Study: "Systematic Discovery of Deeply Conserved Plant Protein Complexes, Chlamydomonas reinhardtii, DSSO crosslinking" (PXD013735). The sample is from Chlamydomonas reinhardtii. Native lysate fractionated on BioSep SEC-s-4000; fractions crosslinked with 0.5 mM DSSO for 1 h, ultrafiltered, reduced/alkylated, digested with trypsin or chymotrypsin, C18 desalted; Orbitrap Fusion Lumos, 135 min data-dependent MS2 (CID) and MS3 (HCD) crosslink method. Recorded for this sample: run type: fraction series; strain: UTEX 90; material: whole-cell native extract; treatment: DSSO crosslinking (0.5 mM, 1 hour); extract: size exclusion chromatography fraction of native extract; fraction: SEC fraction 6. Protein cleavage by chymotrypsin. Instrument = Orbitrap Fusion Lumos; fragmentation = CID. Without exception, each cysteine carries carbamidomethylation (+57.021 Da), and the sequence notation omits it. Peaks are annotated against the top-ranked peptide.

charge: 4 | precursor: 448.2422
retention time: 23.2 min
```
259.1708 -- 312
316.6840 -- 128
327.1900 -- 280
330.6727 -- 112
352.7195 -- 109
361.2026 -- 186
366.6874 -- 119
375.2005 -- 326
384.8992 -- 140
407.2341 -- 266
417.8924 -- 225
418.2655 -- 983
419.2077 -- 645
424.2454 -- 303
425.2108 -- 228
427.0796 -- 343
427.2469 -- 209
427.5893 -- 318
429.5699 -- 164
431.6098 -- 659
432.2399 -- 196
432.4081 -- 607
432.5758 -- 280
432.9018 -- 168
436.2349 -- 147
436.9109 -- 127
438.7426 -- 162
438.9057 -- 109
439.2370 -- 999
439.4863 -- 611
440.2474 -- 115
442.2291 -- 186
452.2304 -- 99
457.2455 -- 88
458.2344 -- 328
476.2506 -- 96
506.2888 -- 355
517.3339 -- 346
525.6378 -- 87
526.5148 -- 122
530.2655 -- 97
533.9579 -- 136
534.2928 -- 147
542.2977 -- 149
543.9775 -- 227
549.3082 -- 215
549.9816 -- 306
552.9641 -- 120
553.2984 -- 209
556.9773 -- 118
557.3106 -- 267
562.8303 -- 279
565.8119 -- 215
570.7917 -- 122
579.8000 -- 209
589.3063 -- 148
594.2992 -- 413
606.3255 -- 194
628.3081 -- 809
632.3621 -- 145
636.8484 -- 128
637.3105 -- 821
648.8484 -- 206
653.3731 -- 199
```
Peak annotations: y5(2+) at 259.1708 | y6(2+) at 316.6840 | b6(2+) at 330.6727 | y4 at 418.2655 | b11(3+) at 425.2108 | prec-64(4+) at 432.2399 | y12(3+) at 438.9057 | b12(3+) at 458.2344 | b4 at 476.2506 | y5 at 517.3339 | b9(2+) at 530.2655 | y10(2+) at 565.8119 | b10-18(2+) at 570.7917 | b10(2+) at 579.8000 | b11-18(2+) at 628.3081 | y6 at 632.3621 | b11(2+) at 637.3105 | y12-18(2+) at 648.8484
Putative peptide: KM[Oxidation]ISPSNREVDVGKTL (good, 90%)
Modifications: oxidation on M2
Precursor mass error: -0.4 ppm
Bonds covered: 6 of 15
Protein match: Geranylgeranyl diphosphate reductase, chloroplastic (CHLRE_01g050950v5, A8HNE8)
Species: Chlamydomonas reinhardtii
Measured neutral mass: 1788.940 Da
Termini: one end was not made by the enzyme
Order taken from the database: K1-S4, P5-S6, N7-E9, G13-L16